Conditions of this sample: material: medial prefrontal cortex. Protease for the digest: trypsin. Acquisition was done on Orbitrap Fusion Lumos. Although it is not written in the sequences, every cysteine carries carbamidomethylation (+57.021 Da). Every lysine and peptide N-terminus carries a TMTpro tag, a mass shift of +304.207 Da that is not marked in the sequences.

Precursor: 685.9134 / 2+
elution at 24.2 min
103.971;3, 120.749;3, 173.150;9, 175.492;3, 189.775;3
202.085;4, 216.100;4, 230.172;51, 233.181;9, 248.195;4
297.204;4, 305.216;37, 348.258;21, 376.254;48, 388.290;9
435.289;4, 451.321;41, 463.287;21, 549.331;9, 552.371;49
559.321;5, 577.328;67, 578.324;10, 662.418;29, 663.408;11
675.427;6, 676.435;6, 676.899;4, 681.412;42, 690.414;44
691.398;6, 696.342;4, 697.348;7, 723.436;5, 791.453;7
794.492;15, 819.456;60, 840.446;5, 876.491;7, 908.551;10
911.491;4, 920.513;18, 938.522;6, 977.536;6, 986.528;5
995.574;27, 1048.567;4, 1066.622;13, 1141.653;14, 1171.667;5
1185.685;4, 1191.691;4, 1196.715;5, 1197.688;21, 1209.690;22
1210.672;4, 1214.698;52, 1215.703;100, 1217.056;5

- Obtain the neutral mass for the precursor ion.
  In daltons, 1369.812, from (m/z − 1.00728) × 2.

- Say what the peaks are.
  451.321	y1
552.371	y2
681.412	y3
794.492	y4
908.551	y5
995.574	y6
376.254	b1
463.287	b2
577.328	b3
690.414	b4
819.456	b5
920.513	b6
663.408	y3-H2O
559.321	b3-H2O
348.258	a1
435.289	a2
549.331	a3
662.418	a4
202.085	int SN
305.216	whole tag

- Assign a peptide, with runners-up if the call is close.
  ASNIETK
P(correct): 99%
Close rivals: nothing close

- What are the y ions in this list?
  y1, y2, y3, y4, y5 and y6.

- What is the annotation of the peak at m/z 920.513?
  The ion b6 gives the peak at m/z 920.513; it corresponds to the first 6 residues (ASNIET), charge 1+.

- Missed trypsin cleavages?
  Zero missed sites.